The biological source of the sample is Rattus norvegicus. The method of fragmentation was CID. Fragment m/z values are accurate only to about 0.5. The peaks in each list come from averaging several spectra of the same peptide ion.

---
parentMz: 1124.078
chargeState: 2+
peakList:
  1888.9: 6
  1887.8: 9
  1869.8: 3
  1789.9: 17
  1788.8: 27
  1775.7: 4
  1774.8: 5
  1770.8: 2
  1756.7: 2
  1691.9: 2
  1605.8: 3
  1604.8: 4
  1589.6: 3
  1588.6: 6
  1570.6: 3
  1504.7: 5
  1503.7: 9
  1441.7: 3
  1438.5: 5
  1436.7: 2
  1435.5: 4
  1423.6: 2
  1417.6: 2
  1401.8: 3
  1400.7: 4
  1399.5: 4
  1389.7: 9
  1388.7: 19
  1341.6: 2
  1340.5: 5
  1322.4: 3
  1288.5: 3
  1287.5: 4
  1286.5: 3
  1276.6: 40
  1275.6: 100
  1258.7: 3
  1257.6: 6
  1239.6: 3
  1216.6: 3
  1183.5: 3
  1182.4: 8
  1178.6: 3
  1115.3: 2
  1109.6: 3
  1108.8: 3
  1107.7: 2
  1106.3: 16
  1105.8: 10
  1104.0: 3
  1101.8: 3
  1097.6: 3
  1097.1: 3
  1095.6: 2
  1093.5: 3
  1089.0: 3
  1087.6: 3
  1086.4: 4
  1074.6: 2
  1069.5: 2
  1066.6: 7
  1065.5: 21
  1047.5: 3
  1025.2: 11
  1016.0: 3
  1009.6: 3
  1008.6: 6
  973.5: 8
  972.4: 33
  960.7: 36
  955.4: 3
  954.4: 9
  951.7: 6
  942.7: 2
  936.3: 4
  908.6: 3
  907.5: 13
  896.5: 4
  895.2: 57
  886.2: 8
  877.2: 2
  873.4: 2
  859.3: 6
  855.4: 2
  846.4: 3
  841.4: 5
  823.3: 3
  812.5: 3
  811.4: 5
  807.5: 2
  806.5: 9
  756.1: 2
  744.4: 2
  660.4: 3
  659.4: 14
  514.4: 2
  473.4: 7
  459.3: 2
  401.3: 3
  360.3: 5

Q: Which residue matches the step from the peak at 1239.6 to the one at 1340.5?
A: Observed difference: 100.9. Matching residue: threonine (T). Residue mass: 101.0.

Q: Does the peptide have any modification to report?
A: No.

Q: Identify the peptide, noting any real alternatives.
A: VVEMPSTDLPLGTTFWLGQR - firm, 99%

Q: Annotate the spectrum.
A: {"y11+": 1275.6, "y16++": 895.2, "y11+ isotope": 1276.6, "y17++": 960.7, "b9+": 972.4, "y16+": 1788.8, "y9+": 1065.5, "y12+": 1388.7, "y16+ isotope": 1789.9, "y5+": 659.4, "y7+": 907.5, "y18++": 1025.2, "b9-H2O+": 954.4, "y13+": 1503.7, "b17+": 1887.8, "y6+": 806.5, "y12+ isotope": 1389.7, "b11+": 1182.4, "b9+ isotope": 973.5, "y9+ isotope": 1066.6, "y4+": 473.4, "b17+ isotope": 1888.9, "y11-H2O+": 1257.6, "y8+": 1008.6, "b15+": 1588.6, "b8+": 859.3, "b16+": 1774.8, "y3+": 360.3, "b8-H2O+": 841.4, "b13+": 1340.5, "y13+ isotope": 1504.7, "y14+": 1604.8, "b16+ isotope": 1775.7, "y7+ isotope": 908.6, "b15+ isotope": 1589.6, "b14+": 1441.7, "b9-H2O+ isotope": 955.4, "b12+": 1239.6, "b17-H2O+": 1869.8, "y10+": 1178.6, "y14+ isotope": 1605.8, "y8+ isotope": 1009.6, "y5+ isotope": 660.4, "y9-H2O+": 1047.5, "b11+ isotope": 1183.5, "b16-H2O+": 1756.7, "y15+": 1691.9, "b13+ isotope": 1341.6, "b7+": 744.4, "y16-H2O+": 1770.8, "b4+": 459.3, "y6+ isotope": 807.5, "b14-H2O+": 1423.6, "b10+": 1069.5}

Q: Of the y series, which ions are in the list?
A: y3, y4, y5, y6, y7, y8, y9, y10, y11, y12, y13, y14, y15, y16, y17 and y18.

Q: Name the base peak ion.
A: The ion y11+ accounts for m/z 1275.6: the last 11 residues (PLGTTFWLGQR), charge 1+.